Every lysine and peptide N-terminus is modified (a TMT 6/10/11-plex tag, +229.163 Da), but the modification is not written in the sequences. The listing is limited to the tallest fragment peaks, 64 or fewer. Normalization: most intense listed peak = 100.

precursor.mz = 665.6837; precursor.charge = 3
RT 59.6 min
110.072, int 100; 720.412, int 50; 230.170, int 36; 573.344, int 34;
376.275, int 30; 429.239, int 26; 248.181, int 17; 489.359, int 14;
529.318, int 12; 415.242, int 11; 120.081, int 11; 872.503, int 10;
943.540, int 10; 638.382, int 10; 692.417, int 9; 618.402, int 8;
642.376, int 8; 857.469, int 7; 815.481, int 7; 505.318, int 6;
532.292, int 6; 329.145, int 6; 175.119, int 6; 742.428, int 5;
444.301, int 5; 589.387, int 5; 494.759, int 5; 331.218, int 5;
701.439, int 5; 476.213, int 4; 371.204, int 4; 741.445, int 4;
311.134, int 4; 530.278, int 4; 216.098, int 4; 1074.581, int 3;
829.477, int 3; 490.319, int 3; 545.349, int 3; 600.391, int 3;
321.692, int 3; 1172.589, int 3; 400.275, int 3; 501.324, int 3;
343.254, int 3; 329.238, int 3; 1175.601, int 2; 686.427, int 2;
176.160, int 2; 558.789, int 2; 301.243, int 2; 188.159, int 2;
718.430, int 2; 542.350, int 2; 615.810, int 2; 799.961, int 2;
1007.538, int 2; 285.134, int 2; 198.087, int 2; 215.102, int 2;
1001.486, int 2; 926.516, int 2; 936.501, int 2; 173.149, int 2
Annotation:
- 376.275: y1 +K
- 489.359: y2 +L
- 618.402: y3 +E
- 936.501: y6 +GNM[+15.9949]
- 1007.538: y7 +A
- 331.218: b1 +T
- 444.301: b2 +I
- 573.344: b3 +E
- 720.412: b4 +F
- 857.469: b5 +H
- 429.239: b5^2+
- 494.759: b6^2+ +M
- 530.278: b7^2+ +A
- 558.789: b8^2+ +G
- 615.810: b9^2+ +N
- 600.391: y3-H2O
- 701.439: y4-CH4SO
- 872.503: y6-CH4SO
- 943.540: y7-CH4SO
- 1074.581: y8-CH4SO
- 545.349: a3
- 692.417: a4
- 829.477: a5
- 285.134: internal FH
- 110.072: immonium H
- 120.081: immonium F
- 230.170: intact tag
Candidate: TIEFHMAGNM[+15.9949]ELK, firm
Calculated monoisotopic mass: 1994.0371 Da
Explained intensity: 70%
Bond coverage: 12 of 12
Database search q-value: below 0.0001
Source protein: Beta-sarcoglycan (SGCB, A0A9L0RBS9)
Protein's organism: Equus caballus
Probably co-isolated: SNTPILVDGKDVM[+15.9949]PEVNK [z=4] - y2 490.319, b3 532.292, y3 589.387, y4 718.430, b5 742.428, y5 815.481

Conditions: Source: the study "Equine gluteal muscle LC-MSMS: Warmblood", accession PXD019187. The sample comes from Equus caballus. Experimental condition: strain: Warmblood; material: gluteus medius muscle; mixed groups: myofibrillar myopathy and control horses in one TMT10 set; extract: RIPA buffer protein extract, tryptic peptides. Protease used: trypsin. Recorded on Q Exactive HF.